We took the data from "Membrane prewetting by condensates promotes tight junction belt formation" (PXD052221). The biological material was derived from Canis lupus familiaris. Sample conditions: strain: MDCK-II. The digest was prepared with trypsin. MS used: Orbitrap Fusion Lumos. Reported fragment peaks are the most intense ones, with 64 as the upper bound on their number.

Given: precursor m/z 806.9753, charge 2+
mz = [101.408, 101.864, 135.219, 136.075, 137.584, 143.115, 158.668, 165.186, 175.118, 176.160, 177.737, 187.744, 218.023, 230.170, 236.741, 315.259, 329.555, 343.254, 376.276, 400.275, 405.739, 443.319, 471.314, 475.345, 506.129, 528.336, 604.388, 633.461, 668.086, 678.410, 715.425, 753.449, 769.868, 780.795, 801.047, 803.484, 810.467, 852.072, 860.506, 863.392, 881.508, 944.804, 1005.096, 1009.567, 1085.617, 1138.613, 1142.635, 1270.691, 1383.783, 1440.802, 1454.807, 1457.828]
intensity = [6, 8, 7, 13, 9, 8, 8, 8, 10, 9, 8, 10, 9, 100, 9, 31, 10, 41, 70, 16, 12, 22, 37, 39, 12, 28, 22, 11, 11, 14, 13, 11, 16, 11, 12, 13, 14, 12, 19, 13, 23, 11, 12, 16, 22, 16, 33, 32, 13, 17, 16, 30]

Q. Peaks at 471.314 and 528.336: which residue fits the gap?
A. A difference of 57.022 is observed; it matches glycine (G), residue mass 57.021.

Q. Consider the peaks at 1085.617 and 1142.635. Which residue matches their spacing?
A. Between the peaks lies a gap of 57.018, matching glycine (G), for which the residue mass is 57.021.

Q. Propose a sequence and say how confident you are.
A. [TMT6plex]-LGAGPQGAQEVK[TMT6plex], 99%

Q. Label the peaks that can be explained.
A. y1 376.276, y2 475.345, y3 604.388, y5 803.484, y6 860.506, y8 1085.617, y9 1142.635, y11 1270.691, b1 343.254, b2 400.275, b3 471.314, b4 528.336, b6 753.449, b7 810.467, b8 881.508, b9 1009.567, b10 1138.613, y4-NH3 715.425, a1 315.259, a3 443.319, intact tag 230.170